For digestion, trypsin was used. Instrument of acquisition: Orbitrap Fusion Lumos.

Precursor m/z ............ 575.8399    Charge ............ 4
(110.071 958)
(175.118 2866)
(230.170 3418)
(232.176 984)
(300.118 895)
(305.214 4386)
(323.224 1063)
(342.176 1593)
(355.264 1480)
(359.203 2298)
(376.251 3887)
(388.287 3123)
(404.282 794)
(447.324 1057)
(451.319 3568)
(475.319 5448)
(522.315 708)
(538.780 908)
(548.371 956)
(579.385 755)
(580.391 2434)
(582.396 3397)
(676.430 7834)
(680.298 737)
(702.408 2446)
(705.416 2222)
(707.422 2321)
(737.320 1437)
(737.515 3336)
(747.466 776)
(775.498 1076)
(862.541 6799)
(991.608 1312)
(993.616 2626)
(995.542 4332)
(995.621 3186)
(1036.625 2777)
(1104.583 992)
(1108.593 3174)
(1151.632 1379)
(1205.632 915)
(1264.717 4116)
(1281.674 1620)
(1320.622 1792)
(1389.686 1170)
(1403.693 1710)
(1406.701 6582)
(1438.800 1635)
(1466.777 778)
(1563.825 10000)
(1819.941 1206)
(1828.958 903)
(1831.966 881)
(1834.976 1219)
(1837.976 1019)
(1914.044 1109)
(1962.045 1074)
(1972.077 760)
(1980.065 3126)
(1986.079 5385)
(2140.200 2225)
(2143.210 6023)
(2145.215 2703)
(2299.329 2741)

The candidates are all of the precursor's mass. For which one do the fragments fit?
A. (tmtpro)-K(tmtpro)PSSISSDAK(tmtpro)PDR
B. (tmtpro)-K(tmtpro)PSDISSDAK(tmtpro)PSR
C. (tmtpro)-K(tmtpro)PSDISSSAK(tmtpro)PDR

Answer: B
b and y ions with a match: 4 for A, 10 for B and 7 for C.

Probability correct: 0.99
Identified fragments: {"175.118": "y1", "300.118": "internal-PSD", "305.214": "cleaved tag", "342.176": "y3-NH3", "359.203": "y3", "737.515": "b1", "862.541": "y5", "1036.625": "b4", "1151.632": "y8", "1264.717": "y9", "1438.800": "b8", "1466.777": "y11", "1563.825": "y12"}